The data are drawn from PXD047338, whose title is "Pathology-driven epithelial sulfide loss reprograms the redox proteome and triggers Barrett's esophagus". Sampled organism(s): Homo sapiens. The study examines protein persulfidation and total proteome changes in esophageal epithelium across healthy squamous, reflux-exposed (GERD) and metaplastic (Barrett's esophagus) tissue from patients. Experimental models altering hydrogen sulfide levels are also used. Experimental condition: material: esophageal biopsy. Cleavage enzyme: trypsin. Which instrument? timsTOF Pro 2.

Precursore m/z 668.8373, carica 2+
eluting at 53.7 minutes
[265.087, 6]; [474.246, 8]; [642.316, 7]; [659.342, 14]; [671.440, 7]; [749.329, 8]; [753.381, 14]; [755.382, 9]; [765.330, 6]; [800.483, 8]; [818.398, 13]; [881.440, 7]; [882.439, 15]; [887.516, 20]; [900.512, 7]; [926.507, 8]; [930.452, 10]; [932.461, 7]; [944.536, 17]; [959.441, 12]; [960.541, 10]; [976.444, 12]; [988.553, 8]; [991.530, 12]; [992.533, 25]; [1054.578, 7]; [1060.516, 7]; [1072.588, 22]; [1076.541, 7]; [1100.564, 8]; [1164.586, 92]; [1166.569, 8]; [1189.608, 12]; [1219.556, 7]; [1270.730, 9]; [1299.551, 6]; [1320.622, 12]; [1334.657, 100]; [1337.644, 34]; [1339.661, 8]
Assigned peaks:
mz,ion
671.440,y(6)
800.483,y(7)
887.516,y(8)
944.536,y(9)
1072.588,y(10)
265.087,b(2)
1054.578,y(10)-H2O
Interpretation: TM(diox)QGSEVVNVLK (0.40)
Observed mass: 1335.660 Da